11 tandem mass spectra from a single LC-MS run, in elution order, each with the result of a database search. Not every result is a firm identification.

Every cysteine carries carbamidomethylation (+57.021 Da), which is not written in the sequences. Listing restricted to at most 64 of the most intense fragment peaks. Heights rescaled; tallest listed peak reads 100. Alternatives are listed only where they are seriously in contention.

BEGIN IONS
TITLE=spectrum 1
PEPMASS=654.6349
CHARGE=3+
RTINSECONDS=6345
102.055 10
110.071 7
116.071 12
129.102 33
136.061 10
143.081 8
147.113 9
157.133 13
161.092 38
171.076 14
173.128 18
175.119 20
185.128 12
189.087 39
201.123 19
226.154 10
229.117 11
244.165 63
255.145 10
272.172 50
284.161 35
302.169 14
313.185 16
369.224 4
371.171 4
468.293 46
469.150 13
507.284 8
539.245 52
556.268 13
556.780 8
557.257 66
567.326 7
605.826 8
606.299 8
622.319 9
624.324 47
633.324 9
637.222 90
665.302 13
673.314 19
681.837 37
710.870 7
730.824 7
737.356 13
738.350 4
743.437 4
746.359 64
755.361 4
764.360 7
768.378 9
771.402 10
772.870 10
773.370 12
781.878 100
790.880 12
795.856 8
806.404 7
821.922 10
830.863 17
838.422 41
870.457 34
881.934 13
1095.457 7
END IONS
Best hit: TSLAEDSCLGRHS(ph)PVPR, probability 80% or TSLAEDS(ph)CLGRHSPVPR, probability 15%
The site of the modification is ambiguous.
Matched peaks, taking the likeliest candidate: 175.12 = y1 | 272.17 = y2 | 468.29 = y4 | 673.31 = y11^2 | 730.82 = y12^2 | 830.86 = y14^2 | 189.09 = b2 | 302.17 = b3 | 255.15 = y2-NH3 | 624.32 = y11-H3PO4^2 | 681.84 = y12-H3PO4^2 | 746.36 = y13-H3PO4^2 | 781.88 = y14-H3PO4^2 | 838.42 = y15-H3PO4^2 | 881.93 = y16-H3PO4^2 | 171.08 = b2-H2O | 284.16 = b3-H2O | 161.09 = a2 | 157.13 = int(LA-CO) | 173.13 = int(SL-CO) | 185.13 = int(LA) | 201.12 = int(SL) | 102.06 = immonium E | 110.07 = immonium H

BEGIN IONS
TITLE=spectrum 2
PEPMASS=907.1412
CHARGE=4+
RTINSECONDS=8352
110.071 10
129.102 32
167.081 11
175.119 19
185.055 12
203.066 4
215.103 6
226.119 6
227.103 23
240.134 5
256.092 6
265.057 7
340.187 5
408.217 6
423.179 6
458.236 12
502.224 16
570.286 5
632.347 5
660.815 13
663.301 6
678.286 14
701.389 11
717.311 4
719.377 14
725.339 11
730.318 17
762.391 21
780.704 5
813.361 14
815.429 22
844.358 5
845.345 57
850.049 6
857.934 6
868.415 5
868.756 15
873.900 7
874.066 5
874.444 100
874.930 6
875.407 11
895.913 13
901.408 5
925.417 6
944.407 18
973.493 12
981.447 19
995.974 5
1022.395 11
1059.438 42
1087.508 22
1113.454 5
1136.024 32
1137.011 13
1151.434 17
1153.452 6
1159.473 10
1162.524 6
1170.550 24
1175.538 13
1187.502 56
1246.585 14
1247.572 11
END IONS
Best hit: REESPMDVDQPS(ph)PSAQDTQSIASDGTPQGEKEK at M+1, probability 80%
Matched peaks: 815.43 = y7 | 408.22 = y7^2 | 973.49 = y9 | 1175.54 = y11 | 1246.59 = y12 | 895.91 = y17^2 | 1087.51 = y21^2 | 725.34 = y21^3 | 813.36 = y23^3 | 502.22 = b4 | 730.32 = b6 | 845.35 = b7 | 423.18 = b7^2 | 944.41 = b8 | 1059.44 = b9 | 1187.50 = b10 | 129.10 = y1-H2O | 1170.55 = y23-H3PO4^2

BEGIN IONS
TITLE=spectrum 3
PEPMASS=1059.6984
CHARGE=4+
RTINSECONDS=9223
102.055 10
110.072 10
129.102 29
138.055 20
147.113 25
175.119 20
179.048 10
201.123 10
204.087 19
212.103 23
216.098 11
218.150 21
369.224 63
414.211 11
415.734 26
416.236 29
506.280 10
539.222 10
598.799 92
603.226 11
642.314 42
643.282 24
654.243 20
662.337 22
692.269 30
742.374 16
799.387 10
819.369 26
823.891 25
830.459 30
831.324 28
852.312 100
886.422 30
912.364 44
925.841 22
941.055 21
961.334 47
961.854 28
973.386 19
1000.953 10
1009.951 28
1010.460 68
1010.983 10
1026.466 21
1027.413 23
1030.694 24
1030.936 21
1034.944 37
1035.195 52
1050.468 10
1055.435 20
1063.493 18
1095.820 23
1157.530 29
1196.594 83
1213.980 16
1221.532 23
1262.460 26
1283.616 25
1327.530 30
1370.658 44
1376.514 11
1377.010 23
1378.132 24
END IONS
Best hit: NTADHDES(ph)PPRT(ph)PTGNAPSSESDIDISSPNVSHDESIAK at M+1, probability 85% or NTADHDES(ph)PPRTPT(ph)GNAPSSESDIDISSPNVSHDESIAK at M+1, probability 5%
The site of the modification is ambiguous.
PTMs: phosphorylation on S8 and phosphorylation on T12
Calculated mass: 4233.7649 Da
Intensity explained: 58%
Matched peaks, taking the likeliest candidate: 147.11 = y1 | 218.15 = y2 | 662.34 = y6 | 799.39 = y7 | 886.42 = y8 | 1196.59 = y11 | 598.80 = y11^2 | 1283.62 = y12 | 642.31 = y12^2 | 1370.66 = y13 | 742.37 = y14^2 | 1157.53 = y22^2 | 1063.49 = y30^3 | 1095.82 = y31^3 | 1030.94 = y38^4 | 216.10 = b2 | 539.22 = b5 | 654.24 = b6 | 925.84 = b16^2 | 1262.46 = b23^2 | 1376.51 = b25^2 | 129.10 = y1-H2O | 201.12 = y2-NH3 | 852.31 = b8-H3PO4 | 692.27 = b12-H3PO4^2 | 912.36 = b17-H3PO4^2 | 1327.53 = b25-H3PO4^2 | 1034.94 = precursor-H3PO4^4 | 212.10 = int(PN) | 603.23 = int(PSSESD) | 102.06 = immonium E | 110.07 = immonium H | 1035.20 = precursor-H3PO4^4 isotope | 1377.01 = b25^2 isotope

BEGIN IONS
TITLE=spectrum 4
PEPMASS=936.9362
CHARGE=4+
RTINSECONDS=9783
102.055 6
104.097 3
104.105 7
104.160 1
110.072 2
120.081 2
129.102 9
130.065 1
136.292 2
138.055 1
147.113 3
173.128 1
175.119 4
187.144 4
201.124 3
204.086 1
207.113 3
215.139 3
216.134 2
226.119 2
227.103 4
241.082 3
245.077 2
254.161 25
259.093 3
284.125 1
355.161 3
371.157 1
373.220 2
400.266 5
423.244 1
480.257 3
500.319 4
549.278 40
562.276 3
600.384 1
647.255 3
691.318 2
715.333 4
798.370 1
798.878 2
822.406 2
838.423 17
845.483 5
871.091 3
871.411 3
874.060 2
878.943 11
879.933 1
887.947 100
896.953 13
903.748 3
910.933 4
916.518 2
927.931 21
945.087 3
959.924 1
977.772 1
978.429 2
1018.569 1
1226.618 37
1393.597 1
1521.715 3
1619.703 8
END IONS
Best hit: LSSGPEQITLEASSTEGHPGAPS(ph)PQHTDQTEAFQK at M+2, probability 35%
Matched peaks: 147.11 = y1 | 715.33 = y12^2 | 959.92 = y17^2 | 977.77 = y27^3 | 201.12 = b2 | 1226.62 = b12 | 129.10 = y1-H2O | 798.37 = y14-H3PO4^2 | 910.93 = y17-H3PO4^2 | 173.13 = a2 | 102.06 = immonium E | 110.07 = immonium H | 120.08 = immonium F | 798.88 = y14-H3PO4^2 isotope

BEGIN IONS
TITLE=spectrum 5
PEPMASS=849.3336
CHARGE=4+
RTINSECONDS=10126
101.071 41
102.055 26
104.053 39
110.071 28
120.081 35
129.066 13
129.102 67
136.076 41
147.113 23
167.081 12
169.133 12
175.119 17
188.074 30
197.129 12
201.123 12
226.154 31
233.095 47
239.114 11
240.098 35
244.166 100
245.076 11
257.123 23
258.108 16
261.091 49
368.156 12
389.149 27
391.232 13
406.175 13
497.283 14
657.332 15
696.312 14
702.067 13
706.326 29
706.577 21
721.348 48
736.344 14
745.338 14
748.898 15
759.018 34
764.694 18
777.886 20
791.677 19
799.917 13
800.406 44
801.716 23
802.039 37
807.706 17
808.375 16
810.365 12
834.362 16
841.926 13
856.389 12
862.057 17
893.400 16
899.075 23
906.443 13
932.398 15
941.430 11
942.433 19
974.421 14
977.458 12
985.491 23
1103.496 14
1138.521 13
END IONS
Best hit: MEQQYES(ph)S(ph)S(ph)DGTEKLPEREEICHFPK, probability 30% or MEQQY(ph)ES(ph)S(ph)SDGTEKLPEREEICHFPK, probability 20% or MEQQY(ph)ES(ph)SS(ph)DGTEKLPEREEICHFPK, probability 15% or MEQQY(ph)ESS(ph)S(ph)DGTEKLPEREEICHFPK, probability 15%
The site of the modification is ambiguous.
Matched peaks, taking the likeliest candidate: 147.11 = y1 | 244.17 = y2 | 391.23 = y3 | 721.35 = y11^2 | 777.89 = y12^2 | 841.93 = y13^2 | 985.49 = y16^2 | 657.33 = y16^3 | 261.09 = b2 | 389.15 = b3 | 129.10 = y1-H2O | 226.15 = y2-H2O | 233.10 = a2 | 101.07 = immonium Q | 102.06 = immonium E | 104.05 = immonium M | 110.07 = immonium H | 120.08 = immonium F | 136.08 = immonium Y

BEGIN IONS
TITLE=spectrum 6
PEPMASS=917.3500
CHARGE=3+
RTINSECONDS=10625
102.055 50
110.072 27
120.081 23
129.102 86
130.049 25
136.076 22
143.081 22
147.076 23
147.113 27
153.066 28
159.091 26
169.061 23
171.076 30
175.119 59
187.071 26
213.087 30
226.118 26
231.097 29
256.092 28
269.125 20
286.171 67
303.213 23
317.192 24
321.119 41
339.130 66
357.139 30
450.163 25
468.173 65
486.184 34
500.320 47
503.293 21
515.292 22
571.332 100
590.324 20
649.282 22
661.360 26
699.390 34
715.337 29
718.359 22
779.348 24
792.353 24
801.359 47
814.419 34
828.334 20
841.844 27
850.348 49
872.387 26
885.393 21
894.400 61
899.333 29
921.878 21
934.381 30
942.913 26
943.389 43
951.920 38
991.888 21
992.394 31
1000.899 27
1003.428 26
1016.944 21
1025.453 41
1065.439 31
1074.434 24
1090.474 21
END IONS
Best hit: EGSTEFDWGDETS(ph)RDS(ph)EASSVAAR at M+1, probability 80%
Matched peaks: 175.12 = y1 | 317.19 = y3 | 503.29 = y5 | 590.32 = y6 | 661.36 = y7 | 899.33 = y16^2 | 187.07 = b2 | 649.28 = y12-H3PO4^2 | 850.35 = y16-H3PO4^2 | 943.39 = y17-H3PO4^2 | 1000.90 = y18-H3PO4^2 | 1074.43 = y19-H3PO4^2 | 169.06 = b2-H2O | 256.09 = b3-H2O | 357.14 = b4-H2O | 486.18 = b5-H2O | 102.06 = a1 | 120.08 = immonium F | 159.09 = immonium W

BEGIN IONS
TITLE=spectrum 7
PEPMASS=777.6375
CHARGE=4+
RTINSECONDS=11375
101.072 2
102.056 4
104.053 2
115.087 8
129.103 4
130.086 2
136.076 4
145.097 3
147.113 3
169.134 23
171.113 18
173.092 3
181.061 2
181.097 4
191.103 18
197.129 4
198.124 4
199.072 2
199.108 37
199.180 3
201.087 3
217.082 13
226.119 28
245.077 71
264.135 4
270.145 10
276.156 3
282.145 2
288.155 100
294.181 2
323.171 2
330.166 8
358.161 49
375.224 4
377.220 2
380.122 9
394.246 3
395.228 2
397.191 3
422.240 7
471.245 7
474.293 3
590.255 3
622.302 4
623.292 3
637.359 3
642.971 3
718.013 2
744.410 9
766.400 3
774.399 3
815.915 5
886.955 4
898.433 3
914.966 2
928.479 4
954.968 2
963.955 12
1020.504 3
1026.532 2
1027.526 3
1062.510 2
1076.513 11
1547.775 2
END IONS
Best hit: DEILPTT(ph)PISEQKGGKPEPPAMPQPVPTA at M+2, probability 35% or DEILPTTPIS(ph)EQKGGKPEPPAMPQPVPTA at M+2, probability 10% or DEILPT(ph)TPISEQKGGKPEPPAMPQPVPTA at M+2, probability 10%
The site of the modification is ambiguous.
Matched peaks, taking the likeliest candidate: 191.10 = y2 | 288.16 = y3 | 245.08 = b2 | 358.16 = b3 | 471.25 = b4 | 173.09 = y2-H2O | 270.15 = y3-H2O | 217.08 = a2 | 330.17 = a3 | 169.13 = int(PV-CO) | 171.11 = int(PT-CO) | 181.10 = int(PT-H2O) | 197.13 = int(PV) | 198.12 = int(PQ-CO) | 199.11 = int(PT) | 226.12 = int(PQ) | 294.18 = int(PVP) | 323.17 = int(PQP) | 380.12 = int(PTT(ph)) | 395.23 = int(PVPT) | 397.19 = int(PPAM) | 422.24 = int(PQPV) | 590.26 = int(PTT(ph)PI) | 622.30 = int(PPAMPQ) | 101.07 = immonium Q | 102.06 = immonium E | 104.05 = immonium M

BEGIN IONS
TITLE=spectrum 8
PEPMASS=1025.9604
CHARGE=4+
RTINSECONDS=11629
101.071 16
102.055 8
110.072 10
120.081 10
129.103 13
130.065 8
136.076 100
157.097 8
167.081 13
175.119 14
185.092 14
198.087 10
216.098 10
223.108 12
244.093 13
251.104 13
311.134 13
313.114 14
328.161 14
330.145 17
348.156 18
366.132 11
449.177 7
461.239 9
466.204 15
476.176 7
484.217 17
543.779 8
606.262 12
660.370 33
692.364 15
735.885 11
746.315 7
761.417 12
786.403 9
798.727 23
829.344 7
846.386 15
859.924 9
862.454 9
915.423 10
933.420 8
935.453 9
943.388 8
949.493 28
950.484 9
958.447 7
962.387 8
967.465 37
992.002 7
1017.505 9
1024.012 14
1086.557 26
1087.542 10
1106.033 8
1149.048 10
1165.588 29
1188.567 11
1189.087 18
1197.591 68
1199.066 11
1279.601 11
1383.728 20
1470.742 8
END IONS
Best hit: QAQSS(ph)PPWSYDQSYPSYLSQM(ox)TSPSIHSTTPLSSTR at M+2, probability 65% or QAQS(ph)SPPWSYDQSYPSYLSQM(ox)TSPSIHSTTPLSSTR at M+2, probability 10% or QAQSSPPWS(ph)YDQSYPSYLSQM(ox)TSPSIHSTTPLSSTR at M+2, probability 5%
The site of the modification is ambiguous.
Matched peaks, taking the likeliest candidate: 175.12 = y1 | 660.37 = y6 | 761.42 = y7 | 862.45 = y8 | 949.49 = y9 | 1086.56 = y10 | 543.78 = y10^2 | 1383.73 = y13 | 692.36 = y13^2 | 1470.74 = y14 | 735.89 = y14^2 | 786.40 = y15^2 | 859.92 = y16^2 | 967.47 = y18^2 | 1024.01 = y19^2 | 1149.05 = y21^2 | 1197.59 = y22^2 | 798.73 = y22^3 | 328.16 = b3 | 962.39 = b8 | 915.42 = y17-NH3^2 | 958.45 = y18-H2O^2 | 1165.59 = y22-CH4SO^2 | 1188.57 = y22-H2O^2 | 1189.09 = y22-NH3^2 | 311.13 = b3-NH3 | 484.22 = b5-H3PO4 | 101.07 = a1 | 157.10 = int(PS-CO) | 167.08 = int(PS-H2O) | 185.09 = int(PS) | 198.09 = int(QS-H2O) | 216.10 = int(QS) | 223.11 = int(SY-CO) | 244.09 = int(DQ) | 251.10 = int(SY) | 330.15 = int(SYP-H2O) | 348.16 = int(SYP) | 366.13 = int(SYD) | 461.24 = int(PSYL) | 746.32 = int(PPWSYD) | 110.07 = immonium H | 136.08 = immonium Y

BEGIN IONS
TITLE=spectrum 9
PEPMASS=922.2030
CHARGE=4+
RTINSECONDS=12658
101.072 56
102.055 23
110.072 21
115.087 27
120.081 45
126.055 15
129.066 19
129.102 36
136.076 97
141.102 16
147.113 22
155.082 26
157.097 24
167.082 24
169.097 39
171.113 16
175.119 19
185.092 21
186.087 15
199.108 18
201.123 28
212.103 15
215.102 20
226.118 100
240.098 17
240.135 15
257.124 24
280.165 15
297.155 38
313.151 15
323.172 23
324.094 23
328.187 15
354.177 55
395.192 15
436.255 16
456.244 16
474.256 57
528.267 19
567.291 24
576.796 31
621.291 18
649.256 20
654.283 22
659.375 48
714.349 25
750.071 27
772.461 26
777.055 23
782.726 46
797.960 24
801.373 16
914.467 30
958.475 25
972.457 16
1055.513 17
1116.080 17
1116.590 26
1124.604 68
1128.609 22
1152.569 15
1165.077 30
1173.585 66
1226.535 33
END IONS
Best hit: VGS(ph)PLDYSLVDLPSTNGQS(ph)PGKAIENLIGKPTEK at M+1, probability 65% or VGS(ph)PLDYSLVDLPST(ph)NGQSPGKAIENLIGKPTEK at M+1, probability 15% or VGS(ph)PLDYSLVDLPS(ph)TNGQSPGKAIENLIGKPTEK at M+1, probability 10%
The site of the modification is ambiguous.
Matched peaks, taking the likeliest candidate: 147.11 = y1 | 474.26 = y4 | 659.38 = y6 | 772.46 = y7 | 1128.61 = y10 | 797.96 = y15^2 | 1173.59 = y22^2 | 782.73 = y22^3 | 958.48 = y27^3 | 157.10 = b2 | 324.09 = b3 | 649.26 = b6 | 1226.54 = b11 | 456.24 = y4-H2O | 1124.60 = y22-H3PO4^2 | 1165.08 = y22-NH3^2 | 226.12 = b3-H3PO4 | 323.17 = b4-H3PO4 | 436.26 = b5-H3PO4 | 714.35 = b7-H3PO4 | 801.37 = b8-H3PO4 | 914.47 = b9-H3PO4 | 129.10 = a2 | 155.08 = int(PG) | 167.08 = int(PS-H2O) | 171.11 = int(IG) | 185.09 = int(PS) | 186.09 = int(GQ) | 199.11 = int(PT) | 201.12 = int(SL) | 215.10 = int(VD) | 328.19 = int(LVD) | 101.07 = immonium Q | 102.06 = immonium E | 136.08 = immonium Y

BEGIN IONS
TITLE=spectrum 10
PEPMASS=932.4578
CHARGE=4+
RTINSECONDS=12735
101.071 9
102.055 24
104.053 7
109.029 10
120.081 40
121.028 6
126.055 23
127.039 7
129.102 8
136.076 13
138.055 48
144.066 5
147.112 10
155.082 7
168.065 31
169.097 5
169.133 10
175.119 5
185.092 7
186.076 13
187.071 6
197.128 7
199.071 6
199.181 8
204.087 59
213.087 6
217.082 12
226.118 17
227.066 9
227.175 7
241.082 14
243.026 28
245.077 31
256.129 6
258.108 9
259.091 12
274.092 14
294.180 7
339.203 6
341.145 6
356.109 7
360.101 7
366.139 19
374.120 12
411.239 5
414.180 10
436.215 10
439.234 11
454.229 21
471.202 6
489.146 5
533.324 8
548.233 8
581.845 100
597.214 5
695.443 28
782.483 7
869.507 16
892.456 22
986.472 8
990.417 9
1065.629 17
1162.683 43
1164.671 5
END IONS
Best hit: EGALT(ph)PPPFPSSFELAQENGPGMQPPVSSPPLGALK at M+2, probability 65% or EGALT(ph)PPPFPSSFELAQEN(deam)GPGMQPPVSSPPLGALK at M+1, probability 15% or EGALTPPPFPSS(ph)FELAQENGPGMQPPVSSPPLGALK at M+2, probability 5%
Matched peaks, taking the likeliest candidate: 147.11 = y1 | 695.44 = y7 | 782.48 = y8 | 869.51 = y9 | 1065.63 = y11 | 533.32 = y11^2 | 1162.68 = y12 | 581.85 = y12^2 | 187.07 = b2 | 258.11 = b3 | 129.10 = y1-H2O | 454.23 = b5-H3PO4 | 892.46 = b9-H3PO4 | 102.06 = a1 | 294.18 = int(PPV) | 339.20 = int(PLGA) | 366.14 = int(ALT(ph)) | 414.18 = int(PGMQ) | 439.23 = int(PPPF) | 548.23 = int(PSSFE) | 101.07 = immonium Q | 104.05 = immonium M | 120.08 = immonium F

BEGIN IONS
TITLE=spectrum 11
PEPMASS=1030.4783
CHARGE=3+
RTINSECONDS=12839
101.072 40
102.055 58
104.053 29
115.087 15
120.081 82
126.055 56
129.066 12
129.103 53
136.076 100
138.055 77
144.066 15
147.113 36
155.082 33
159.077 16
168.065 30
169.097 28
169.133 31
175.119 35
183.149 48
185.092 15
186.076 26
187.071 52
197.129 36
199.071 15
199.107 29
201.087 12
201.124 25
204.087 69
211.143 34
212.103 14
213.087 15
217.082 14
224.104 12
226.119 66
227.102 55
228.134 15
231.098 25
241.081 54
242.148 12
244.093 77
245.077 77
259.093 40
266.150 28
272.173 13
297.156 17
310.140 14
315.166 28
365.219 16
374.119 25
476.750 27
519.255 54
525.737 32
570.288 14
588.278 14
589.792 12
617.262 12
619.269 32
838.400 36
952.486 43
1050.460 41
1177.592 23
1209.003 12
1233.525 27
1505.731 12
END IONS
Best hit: DAGVGGLTQAGFLSGELALNS(ph)PGPLS(ph)PSGMK at M+1, probability 90%
PTMs: phosphorylation on S21 and phosphorylation on S26
Calculated mass: 3087.4025 Da
Intensity explained: 34%
Matched peaks: 147.11 = y1 | 519.26 = y5 | 1050.46 = y10 | 525.74 = y10^2 | 187.07 = b2 | 244.09 = b3 | 570.29 = b7 | 129.10 = y1-H2O | 588.28 = y6-H3PO4 | 952.49 = y10-H3PO4 | 476.75 = y10-H3PO4^2 | 1233.53 = y12-H3PO4 | 159.08 = a2 | 228.13 = int(AGV) | 365.22 = int(PGPL) | 101.07 = immonium Q | 102.06 = immonium E | 104.05 = immonium M | 120.08 = immonium F

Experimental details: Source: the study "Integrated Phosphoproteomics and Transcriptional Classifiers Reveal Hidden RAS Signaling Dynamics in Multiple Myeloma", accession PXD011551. The sample comes from Homo sapiens. Sample conditions: health: multiple myeloma; strain: AMO-1; extract: phosphopeptide enrichment (Fe3+-IMAC). Protein digestion was performed with trypsin. MS instrument: Q Exactive Plus | fragmentation: HCD.